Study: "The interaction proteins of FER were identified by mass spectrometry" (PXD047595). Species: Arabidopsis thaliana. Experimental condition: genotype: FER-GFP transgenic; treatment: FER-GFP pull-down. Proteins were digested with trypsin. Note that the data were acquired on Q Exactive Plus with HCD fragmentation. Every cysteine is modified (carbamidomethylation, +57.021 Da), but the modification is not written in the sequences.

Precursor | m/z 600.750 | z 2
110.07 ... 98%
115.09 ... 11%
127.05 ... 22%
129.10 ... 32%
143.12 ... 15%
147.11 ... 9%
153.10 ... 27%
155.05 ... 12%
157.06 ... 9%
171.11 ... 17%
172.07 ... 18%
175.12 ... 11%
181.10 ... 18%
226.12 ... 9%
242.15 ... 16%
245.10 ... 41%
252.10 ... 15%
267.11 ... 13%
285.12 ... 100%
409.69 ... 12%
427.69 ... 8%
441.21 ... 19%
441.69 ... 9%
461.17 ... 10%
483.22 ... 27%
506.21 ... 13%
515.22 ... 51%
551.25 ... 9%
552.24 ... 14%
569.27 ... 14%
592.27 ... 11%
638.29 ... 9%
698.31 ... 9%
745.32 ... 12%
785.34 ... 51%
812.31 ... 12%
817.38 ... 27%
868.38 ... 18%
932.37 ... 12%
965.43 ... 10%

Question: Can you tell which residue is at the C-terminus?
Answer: That is glutamate (E).

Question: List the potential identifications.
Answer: GNPM[+15.9949]SEQGVHE (prob. 99%)

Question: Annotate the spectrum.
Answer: 285.12 [y2] | 441.21 [y4] | 569.27 [y5] | 698.31 [y6] | 785.34 [y7] | 932.37 [y8] | 515.22 [y9++] | 172.07 [b2] | 267.11 [y2-H2O] | 551.25 [y5-H2O] | 552.24 [y5-NH3] | 868.38 [y8-CH4SO] | 483.22 [y9-CH4SO++] | 506.21 [y9-H2O++] | 155.05 [b2-NH3] | 252.10 [b3-NH3] | 245.10 [int PM[+15.9949]] | 461.17 [int PM[+15.9949]SE] | 110.07 [H immonium]